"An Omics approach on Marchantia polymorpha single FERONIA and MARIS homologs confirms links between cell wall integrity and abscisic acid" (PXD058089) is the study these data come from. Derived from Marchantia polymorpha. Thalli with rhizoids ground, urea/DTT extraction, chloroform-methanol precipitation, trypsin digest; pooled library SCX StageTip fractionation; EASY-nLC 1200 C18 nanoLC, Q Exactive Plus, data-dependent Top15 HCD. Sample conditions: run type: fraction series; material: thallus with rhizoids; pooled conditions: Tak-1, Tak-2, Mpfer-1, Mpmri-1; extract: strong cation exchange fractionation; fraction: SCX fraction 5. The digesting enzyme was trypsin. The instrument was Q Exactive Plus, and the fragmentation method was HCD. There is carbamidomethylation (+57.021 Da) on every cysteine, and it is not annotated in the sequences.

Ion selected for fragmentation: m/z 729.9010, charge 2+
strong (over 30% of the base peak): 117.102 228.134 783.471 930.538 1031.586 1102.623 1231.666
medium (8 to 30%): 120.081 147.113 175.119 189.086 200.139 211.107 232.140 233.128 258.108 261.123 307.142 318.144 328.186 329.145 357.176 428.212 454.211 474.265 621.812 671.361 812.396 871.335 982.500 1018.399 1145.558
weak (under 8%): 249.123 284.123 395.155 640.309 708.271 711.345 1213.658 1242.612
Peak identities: 175.119 = y1 +R, 232.140 = y2 +G, 474.265 = y4 +LE, 783.471 = y7 +PVI, 930.538 = y8 +F, 1031.586 = y9 +T, 1102.623 = y10 +A, 1231.666 = y11 +E, 228.134 = b2 +VQ, 357.176 = b3 +E, 428.212 = b4 +A, 1213.658 = y11-H2O, 671.361 = y12-H2O^2+, 211.107 = b2-NH3, 200.139 = a2, 249.123 = internal TF, 258.108 = internal QE, 329.145 = internal QEA, 120.081 = immonium F
Sequences that fit: {"VQEATFPVILEGR": "almost certain"}
Molecular formula: C66H107N17O20 | Theoretical neutral mass: 1457.7878 Da | Matched intensity: 67% | Bond coverage: 8 of 12 | Residues whose order the peaks leave open: V1-Q2, P7-I9, L10-E11